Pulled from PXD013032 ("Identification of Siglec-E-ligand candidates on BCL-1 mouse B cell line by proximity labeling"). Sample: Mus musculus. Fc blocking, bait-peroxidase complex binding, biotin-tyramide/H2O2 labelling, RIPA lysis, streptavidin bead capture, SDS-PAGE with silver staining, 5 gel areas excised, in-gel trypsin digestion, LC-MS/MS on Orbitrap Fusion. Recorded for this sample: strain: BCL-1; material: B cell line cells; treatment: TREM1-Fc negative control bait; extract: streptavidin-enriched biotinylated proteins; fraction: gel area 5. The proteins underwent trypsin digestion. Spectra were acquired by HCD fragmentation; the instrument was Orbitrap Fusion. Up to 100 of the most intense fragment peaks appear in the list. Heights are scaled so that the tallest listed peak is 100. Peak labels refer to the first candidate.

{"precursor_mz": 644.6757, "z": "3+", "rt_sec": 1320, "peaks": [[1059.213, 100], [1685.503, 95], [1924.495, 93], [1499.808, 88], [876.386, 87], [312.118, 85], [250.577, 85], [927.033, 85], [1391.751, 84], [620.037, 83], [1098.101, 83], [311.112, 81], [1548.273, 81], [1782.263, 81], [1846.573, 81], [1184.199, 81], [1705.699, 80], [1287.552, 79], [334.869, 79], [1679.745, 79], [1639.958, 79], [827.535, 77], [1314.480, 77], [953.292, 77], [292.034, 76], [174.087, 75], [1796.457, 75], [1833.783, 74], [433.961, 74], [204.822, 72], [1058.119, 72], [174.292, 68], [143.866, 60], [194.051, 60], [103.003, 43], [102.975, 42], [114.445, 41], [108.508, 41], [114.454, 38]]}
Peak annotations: b13 (1499.808)
Top candidate: NAFVKALQQEQEIEQR at M+1 [speculative, 30%]; else STFGNEEQPVLKASLPSK [speculative, 5%]
Another sequence also explains some of the peaks.
Observed mass: 1931.005 Da (M+1 peak)